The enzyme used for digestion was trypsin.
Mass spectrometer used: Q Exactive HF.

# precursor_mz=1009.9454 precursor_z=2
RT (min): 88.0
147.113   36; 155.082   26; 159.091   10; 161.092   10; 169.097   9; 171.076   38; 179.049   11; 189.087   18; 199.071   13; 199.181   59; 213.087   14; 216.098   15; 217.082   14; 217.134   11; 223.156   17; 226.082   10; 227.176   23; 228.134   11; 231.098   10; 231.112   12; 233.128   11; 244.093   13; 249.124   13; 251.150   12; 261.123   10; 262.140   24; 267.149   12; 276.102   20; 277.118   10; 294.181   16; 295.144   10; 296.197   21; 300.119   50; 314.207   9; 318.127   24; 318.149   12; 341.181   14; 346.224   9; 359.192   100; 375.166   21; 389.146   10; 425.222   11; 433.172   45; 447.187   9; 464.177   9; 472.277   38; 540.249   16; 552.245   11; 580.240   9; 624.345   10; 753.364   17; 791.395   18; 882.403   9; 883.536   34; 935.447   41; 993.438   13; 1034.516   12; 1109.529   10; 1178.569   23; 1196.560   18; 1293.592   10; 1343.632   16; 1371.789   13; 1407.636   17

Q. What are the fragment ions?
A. 147.113 y1 | 161.092 a2 | 171.076 b2-18 | 189.087 b2 | 199.071 int SE-18 | 213.087 int PD | 217.082 int SE | 249.124 int EF-28 | 262.140 y2 | 267.149 int FF-28 | 277.118 int EF | 295.144 int FF | 300.119 b3-18 | 318.127 b3 | 341.181 y3-18 | 359.192 y3 | 447.187 b4-18 | 472.277 y4 | 791.395 y7 | 935.447 y9 | 1034.516 y10 | 1178.569 y12 | 1293.592 y13 | 1407.636 y14

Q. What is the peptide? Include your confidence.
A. TSEFFNDGSVGSGFDLPDK
Chance of being right: 90%

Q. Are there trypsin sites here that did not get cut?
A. Missed sites: 0.

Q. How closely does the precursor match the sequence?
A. The theoretical value, m/z 1009.9525, yields a relative error of -7.1 ppm.

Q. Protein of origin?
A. DNA polymerase III PolC-type (polC, P0C1P9), residues 914 to 932; number of other genes with the same peptide: 6.

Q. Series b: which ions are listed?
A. b2 and b3.